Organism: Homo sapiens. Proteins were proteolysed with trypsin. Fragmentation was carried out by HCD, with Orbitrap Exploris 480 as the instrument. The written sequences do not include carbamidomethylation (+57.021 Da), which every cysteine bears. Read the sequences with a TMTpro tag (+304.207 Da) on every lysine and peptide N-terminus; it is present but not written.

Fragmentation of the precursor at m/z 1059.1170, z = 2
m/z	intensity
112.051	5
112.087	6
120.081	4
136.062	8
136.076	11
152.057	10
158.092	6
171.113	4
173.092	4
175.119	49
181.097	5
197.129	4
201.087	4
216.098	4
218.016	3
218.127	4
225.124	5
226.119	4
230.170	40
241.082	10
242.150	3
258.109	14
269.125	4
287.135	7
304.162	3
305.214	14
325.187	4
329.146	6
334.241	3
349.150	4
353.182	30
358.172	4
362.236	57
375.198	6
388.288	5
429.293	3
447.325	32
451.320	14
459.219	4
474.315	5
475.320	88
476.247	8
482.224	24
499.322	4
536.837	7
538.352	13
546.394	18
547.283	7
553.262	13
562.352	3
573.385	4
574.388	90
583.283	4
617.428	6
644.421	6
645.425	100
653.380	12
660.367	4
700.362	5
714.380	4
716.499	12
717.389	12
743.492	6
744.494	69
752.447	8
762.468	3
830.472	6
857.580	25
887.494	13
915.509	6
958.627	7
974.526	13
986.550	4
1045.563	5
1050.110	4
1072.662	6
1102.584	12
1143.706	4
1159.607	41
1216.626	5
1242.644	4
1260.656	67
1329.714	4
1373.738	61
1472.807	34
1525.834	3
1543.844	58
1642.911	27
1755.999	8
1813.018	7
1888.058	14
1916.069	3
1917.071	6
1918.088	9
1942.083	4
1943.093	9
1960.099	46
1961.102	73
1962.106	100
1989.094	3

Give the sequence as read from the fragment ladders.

The precursor appears at m/z 1059.1170 with charge 2+; its neutral mass is 2116.219 Da.

Take water plus a proton (19.018) as the start and read the y series from the C-terminus:
y1 175.119: +156.101 = R
y2 304.162: +129.043 = E
y3 375.198: +71.036 = A
y4 476.247: +101.049 = T
y5 547.283: +71.036 = A
y6 660.367: +113.084 = L/I
y7 717.389: +57.022 = G
y8 830.472: +113.083 = L/I
y9 887.494: +57.022 = G
y10 974.526: +87.032 = S
y11 1045.563: +71.037 = A
y12 1102.584: +57.021 = G
y13 1159.607: +57.023 = G
y14 1260.656: +101.049 = T
y15 1373.738: +113.082 = L/I
y16 1472.807: +99.069 = V
y17 1543.844: +71.037 = A
y18 1642.911: +99.067 = V
y19 1755.999: +113.088 = L/I
Interval from the last y ion to the full peptide (MH+): 361.23 = G with the terminal +304.21

The b series is read from the N-terminus and starts from a proton (1.007):
b1 362.236: +361.229 = G with the terminal +304.21
b2 475.320: +113.084 = L/I
b3 574.388: +99.068 = V
b4 645.425: +71.037 = A
b5 744.494: +99.069 = V
b6 857.580: +113.086 = L/I
b7 958.627: +101.047 = T
b? 1072.662: +114.035 = possibly N, or G + G
b? 1143.706: +71.044 = A

It matches GLVAVITGGASGLGLATAER, which is 2116.218 Da by calculation. The ladders do not distinguish L from I.

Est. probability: 99%
Peaks accounted for: 175.119: y(1); 304.162: y(2); 375.198: y(3); 476.247: y(4); 547.283: y(5); 660.367: y(6); 717.389: y(7); 830.472: y(8); 887.494: y(9); 974.526: y(10); 1045.563: y(11); 1102.584: y(12); 1159.607: y(13); 1260.656: y(14); 1373.738: y(15); 1472.807: y(16); 1543.844: y(17); 1642.911: y(18); 1755.999: y(19); 362.236: b(1); 475.320: b(2); 574.388: b(3); 645.425: b(4); 744.494: b(5); 857.580: b(6); 958.627: b(7); 1072.662: b(9); 1143.706: b(10); 158.092: y(1)-17; 287.135: y(2)-17; 358.172: y(3)-17; 459.219: y(4)-17; 700.362: y(7)-17; 1242.644: y(14)-18; 1525.834: y(17)-18; 334.241: a(1); 447.325: a(2); 546.394: a(3); 617.428: a(4); 716.499: a(5); 1050.110: p-18^2; 171.113: internal-VA; 173.092: internal-AT; 201.087: internal-AE; 216.098: internal-TGG; 242.150: internal-GLA; 112.087: immonium R-17; 305.214: tag ion